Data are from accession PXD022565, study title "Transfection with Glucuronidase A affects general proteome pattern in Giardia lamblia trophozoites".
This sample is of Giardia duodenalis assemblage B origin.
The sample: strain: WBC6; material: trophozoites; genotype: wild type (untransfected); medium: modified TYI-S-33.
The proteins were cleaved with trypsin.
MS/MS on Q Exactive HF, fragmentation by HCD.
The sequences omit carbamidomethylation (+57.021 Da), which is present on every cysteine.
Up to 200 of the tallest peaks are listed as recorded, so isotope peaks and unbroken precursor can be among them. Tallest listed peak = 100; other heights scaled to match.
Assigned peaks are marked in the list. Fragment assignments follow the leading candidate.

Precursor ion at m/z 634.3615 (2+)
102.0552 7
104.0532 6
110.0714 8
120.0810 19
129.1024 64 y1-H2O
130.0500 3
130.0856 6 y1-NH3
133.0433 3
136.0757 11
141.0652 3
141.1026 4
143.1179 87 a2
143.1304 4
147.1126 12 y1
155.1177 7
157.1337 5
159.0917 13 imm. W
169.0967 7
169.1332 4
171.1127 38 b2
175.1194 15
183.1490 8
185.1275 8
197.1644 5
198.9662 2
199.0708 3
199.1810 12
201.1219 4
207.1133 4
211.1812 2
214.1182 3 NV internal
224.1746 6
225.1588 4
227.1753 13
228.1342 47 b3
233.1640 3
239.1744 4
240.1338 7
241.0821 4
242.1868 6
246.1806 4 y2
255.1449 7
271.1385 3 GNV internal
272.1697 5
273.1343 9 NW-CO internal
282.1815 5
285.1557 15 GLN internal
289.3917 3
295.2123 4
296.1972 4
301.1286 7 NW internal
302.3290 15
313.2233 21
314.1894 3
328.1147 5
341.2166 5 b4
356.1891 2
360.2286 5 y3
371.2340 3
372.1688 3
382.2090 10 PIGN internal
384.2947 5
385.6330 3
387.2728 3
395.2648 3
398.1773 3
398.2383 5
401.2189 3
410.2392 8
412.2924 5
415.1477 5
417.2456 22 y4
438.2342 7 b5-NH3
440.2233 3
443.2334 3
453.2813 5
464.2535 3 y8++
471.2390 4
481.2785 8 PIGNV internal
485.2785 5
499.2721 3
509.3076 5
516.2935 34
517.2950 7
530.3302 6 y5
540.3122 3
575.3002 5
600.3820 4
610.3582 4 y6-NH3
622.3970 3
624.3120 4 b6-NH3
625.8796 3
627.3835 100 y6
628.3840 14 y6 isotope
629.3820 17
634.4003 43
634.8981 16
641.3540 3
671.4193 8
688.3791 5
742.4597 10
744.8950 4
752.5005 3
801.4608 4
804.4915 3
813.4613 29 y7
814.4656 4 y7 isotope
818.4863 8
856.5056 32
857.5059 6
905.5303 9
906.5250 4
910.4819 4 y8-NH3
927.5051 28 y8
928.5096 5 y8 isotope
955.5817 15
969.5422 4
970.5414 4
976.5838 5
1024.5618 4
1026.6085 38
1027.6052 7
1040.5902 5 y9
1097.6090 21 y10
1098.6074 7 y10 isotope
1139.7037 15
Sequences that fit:
1. AVGLNWPIGNVK 99%
PTMs: none | Precursor error: -0.0 ppm | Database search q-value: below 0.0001 | Organism: Giardia duodenalis | Observed mass: 1266.708 Da
Likely also present: KLAVNLIPFPR, charge 2, m/z 634.40; its peaks: 175.1194 [y1] | 242.1868 [b2] | 272.1697 [y2] | 313.2233 [b3] | 412.2924 [b4] | 516.2935 [y4] | 742.4597 [y6] | 752.5005 [b7] | 856.5056 [y7] | 1026.6085 [y9]